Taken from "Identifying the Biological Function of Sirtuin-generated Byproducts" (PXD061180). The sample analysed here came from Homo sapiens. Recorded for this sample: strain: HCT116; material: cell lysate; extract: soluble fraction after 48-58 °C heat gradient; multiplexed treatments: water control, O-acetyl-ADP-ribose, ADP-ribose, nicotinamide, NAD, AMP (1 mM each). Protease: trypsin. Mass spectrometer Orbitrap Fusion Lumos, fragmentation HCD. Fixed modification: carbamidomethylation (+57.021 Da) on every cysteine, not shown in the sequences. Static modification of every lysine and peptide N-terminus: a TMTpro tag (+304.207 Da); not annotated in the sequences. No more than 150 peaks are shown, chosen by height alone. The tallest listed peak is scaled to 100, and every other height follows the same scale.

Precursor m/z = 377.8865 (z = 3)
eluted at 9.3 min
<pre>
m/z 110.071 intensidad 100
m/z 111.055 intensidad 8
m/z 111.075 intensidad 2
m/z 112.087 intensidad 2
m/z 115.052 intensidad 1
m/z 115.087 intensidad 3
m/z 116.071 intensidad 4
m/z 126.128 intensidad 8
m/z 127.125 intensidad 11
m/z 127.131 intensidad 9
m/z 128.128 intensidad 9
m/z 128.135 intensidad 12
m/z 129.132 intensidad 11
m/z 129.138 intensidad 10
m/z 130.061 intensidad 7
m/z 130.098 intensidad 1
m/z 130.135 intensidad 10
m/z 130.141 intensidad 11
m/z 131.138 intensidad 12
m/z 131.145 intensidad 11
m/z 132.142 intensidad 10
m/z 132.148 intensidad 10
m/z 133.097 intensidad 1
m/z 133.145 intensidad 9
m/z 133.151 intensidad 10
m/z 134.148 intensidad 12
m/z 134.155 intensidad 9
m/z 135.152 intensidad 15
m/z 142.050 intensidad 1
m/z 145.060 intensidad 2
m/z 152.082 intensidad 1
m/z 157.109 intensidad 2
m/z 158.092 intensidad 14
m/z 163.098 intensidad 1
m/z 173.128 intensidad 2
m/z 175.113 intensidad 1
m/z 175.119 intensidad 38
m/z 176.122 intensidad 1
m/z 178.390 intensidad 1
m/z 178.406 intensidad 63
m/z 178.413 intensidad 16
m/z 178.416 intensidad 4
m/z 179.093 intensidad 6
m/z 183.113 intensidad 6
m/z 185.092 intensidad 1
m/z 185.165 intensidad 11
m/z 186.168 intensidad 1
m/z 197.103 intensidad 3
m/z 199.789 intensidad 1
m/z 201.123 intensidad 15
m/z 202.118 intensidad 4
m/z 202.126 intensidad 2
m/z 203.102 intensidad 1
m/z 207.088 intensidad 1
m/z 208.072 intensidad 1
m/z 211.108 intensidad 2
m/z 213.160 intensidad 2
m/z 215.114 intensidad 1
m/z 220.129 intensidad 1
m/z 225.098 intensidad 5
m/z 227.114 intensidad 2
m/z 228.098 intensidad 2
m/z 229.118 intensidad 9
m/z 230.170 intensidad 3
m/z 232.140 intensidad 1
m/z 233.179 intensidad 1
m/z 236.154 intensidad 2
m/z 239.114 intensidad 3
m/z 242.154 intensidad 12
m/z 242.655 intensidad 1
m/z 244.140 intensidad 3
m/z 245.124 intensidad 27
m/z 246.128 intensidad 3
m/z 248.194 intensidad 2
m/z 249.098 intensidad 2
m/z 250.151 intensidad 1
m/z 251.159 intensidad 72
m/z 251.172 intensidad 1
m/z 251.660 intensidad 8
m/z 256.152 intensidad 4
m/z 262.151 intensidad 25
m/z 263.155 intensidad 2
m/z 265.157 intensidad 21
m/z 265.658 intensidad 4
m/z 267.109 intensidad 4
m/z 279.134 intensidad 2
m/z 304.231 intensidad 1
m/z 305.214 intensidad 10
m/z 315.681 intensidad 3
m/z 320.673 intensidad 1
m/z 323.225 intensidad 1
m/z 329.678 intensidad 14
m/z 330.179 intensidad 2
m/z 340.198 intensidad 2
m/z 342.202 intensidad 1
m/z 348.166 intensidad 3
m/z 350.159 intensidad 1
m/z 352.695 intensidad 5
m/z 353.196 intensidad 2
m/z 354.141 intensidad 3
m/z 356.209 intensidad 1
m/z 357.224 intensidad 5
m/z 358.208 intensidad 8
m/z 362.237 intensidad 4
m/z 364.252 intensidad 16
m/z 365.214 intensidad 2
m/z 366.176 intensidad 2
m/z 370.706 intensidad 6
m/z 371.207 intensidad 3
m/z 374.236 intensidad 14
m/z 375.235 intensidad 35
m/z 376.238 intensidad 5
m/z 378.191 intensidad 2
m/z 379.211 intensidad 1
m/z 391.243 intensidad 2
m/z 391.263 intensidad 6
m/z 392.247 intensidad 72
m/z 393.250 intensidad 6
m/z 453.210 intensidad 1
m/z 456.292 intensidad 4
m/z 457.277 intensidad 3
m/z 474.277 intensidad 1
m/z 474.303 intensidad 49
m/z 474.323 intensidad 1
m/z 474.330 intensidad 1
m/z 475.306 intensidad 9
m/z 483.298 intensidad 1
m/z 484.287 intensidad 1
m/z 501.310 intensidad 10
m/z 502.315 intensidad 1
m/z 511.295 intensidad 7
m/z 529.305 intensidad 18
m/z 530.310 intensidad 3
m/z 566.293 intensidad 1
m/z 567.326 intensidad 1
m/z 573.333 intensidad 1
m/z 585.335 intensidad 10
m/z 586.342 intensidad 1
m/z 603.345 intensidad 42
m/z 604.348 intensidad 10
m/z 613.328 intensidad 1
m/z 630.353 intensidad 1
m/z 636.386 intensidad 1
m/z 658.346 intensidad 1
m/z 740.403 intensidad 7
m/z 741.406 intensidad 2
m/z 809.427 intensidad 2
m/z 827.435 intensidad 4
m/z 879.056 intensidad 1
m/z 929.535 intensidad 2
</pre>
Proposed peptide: SHEVISR
Estimated probability: 0.99
Modifications: only the fixed ones
Chemical formula: C42[13C]7H83N13[15N]2O15
Calculated monoisotopic mass: 1130.6369 Da
Precursor mass error: +0.7 ppm
Explained intensity: 73%
Bond coverage: 6 of 6
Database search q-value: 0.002
Interpreted peaks:
110.071 imm. H
111.075 imm. H isotope
112.087 imm. R-NH3
126.128 tag reporter
127.125 tag reporter
127.131 tag reporter
128.128 tag reporter
128.135 tag reporter
129.132 tag reporter
129.138 tag reporter
130.135 tag reporter
130.141 tag reporter
131.138 tag reporter
131.145 tag reporter
132.142 tag reporter
132.148 tag reporter
133.145 tag reporter
133.151 tag reporter
134.148 tag reporter
134.155 tag reporter
135.152 tag reporter
157.109 y(1)-H2O
158.092 y(1)-NH3
173.128 int(IS-CO)
175.119 y(1)
176.122 y(1) isotope
183.113 int(IS-H2O)
185.165 int(VI-CO)
186.168 int(VI-CO) isotope
201.123 int(IS)
202.126 int(IS) isotope
211.108 int(EV-H2O)
213.160 int(VI)
229.118 int(EV)
239.114 int(HE-CO)
244.140 y(2)-H2O
245.124 y(2)-NH3
246.128 y(2)-NH3 isotope
249.098 int(HE-H2O)
256.152 b(2)-H2O++
262.151 y(2)
263.155 y(2) isotope
265.157 b(2)++
265.658 b(2)++ isotope
267.109 int(HE)
305.214 tag ion
320.673 b(3)-H2O++
329.678 b(3)++
330.179 b(3)++ isotope
342.202 int(EVI)
348.166 int(HEV-H2O)
357.224 y(3)-H2O
358.208 y(3)-NH3
364.252 a(1)
366.176 int(HEV)
370.706 y(6)++
371.207 y(6)++ isotope
375.235 y(3)
376.238 y(3) isotope
392.247 b(1)
393.250 b(1) isotope
456.292 y(4)-H2O
457.277 y(4)-NH3
474.303 y(4)
475.306 y(4) isotope
501.310 a(2)
502.315 a(2) isotope
511.295 b(2)-H2O
529.305 b(2)
530.310 b(2) isotope
585.335 y(5)-H2O
586.342 y(5)-H2O isotope
603.345 y(5)
604.348 y(5) isotope
630.353 a(3)
658.346 b(3)
740.403 y(6)
741.406 y(6) isotope